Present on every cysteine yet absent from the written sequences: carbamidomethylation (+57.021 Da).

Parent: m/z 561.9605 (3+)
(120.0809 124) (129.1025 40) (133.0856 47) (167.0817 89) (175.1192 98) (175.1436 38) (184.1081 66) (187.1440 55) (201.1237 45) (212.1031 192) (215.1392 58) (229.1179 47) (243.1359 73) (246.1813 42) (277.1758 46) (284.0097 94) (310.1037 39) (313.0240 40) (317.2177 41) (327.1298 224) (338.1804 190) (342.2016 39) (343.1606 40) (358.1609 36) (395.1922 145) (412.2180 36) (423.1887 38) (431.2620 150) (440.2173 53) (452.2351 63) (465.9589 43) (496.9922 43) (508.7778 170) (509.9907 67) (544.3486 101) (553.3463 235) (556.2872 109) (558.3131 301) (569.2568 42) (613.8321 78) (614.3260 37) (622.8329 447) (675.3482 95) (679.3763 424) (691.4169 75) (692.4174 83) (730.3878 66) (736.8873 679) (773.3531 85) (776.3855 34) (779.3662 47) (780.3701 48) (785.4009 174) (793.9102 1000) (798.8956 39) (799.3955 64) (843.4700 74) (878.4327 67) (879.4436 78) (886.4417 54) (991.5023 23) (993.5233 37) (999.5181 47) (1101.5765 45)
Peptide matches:
  PNDLEVLIDEQSRR: high, 99%
Mods: none; Formula: C70H118N22O26; Calculated mass: 1682.8588 Da; Precursor error: +0.5 ppm; Protein: Melanoma-associated antigen E2 (MAGEE2, Q8TD90); Residues: 65-78; Species: Homo sapiens
Marked peaks:
y(13) 2+ 793.9102
y(12) 2+ 736.8873
y(10) 2+ 622.8329
y(11) 2+ 679.3763
y(9) 2+ 558.3131
b(3) 327.1298
b(2) 212.1031
y(5) 2+ 338.1804
y(13)-NH3 2+ 785.4009
y(8) 2+ 508.7778
p-NH3 3+ 556.2872
y(1) 175.1192
y(5) 675.3482
y(6)-NH3 773.3531
y(10)-H2O 2+ 613.8321
internal-LE 243.1359
a(2) 184.1081
y(7) 2+ 452.2351
internal-LE-CO 215.1392
y(7)-NH3 886.4417
b(4) 440.2173
internal-DL 229.1179
y(8)-NH3 999.5181
internal-DL-CO 201.1237
b(5) 569.2568
internal-NDL 343.1606
b(3)-NH3 310.1037
internal-LEV 342.2016
b(4)-NH3 423.1887
y(10)-NH3 2+ 614.3260
internal-DLE 358.1609
a(4) 412.2180
b(9)-H2O 991.5023

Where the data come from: The sample was prepared from Homo sapiens. Peptide fragmentation: HCD.